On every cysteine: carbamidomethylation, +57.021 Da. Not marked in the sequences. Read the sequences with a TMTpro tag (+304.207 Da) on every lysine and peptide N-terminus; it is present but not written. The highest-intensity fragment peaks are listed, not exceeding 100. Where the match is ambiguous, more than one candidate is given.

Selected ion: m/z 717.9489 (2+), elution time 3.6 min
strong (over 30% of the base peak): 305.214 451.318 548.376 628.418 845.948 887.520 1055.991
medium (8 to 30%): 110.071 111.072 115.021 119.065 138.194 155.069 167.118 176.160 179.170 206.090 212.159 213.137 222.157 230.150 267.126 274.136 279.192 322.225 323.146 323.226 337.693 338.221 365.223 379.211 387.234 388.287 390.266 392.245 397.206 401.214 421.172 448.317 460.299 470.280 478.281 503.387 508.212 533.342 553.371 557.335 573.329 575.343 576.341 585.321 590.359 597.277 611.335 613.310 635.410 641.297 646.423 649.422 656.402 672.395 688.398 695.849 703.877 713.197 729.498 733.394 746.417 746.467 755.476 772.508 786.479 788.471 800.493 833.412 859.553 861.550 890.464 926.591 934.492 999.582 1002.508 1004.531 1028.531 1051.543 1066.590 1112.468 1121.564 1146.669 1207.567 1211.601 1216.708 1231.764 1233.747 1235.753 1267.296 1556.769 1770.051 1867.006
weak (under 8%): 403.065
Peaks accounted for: 305.214 (cleaved tag), 365.223 (y4-NH3^2), 451.318 (y1), 548.376 (y2), 576.341 (b2), 649.422 (y3), 672.395 (b3-NH3), 746.467 (y4), 786.479 (b4), 859.553 (y5), 887.520 (b5)
ID: RDLPTPK (98%)
PTMs: only the fixed ones
Mass error: -1.3 ppm
Matched intensity: 22%
Cleavages seen: 5 of 6
Protein: Cell division cycle-associated protein 2 (CDCA2, Q69YH5)

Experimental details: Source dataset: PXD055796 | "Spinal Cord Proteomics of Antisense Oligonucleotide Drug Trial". Sample origin: Homo sapiens. Sample conditions: run type: fraction series; material: spinal cord tissue; extract: high-pH reversed-phase peptide fraction; fraction: 05. Digestion protease: trypsin. Acquisition details: instrument Orbitrap Astral, fragmentation HCD.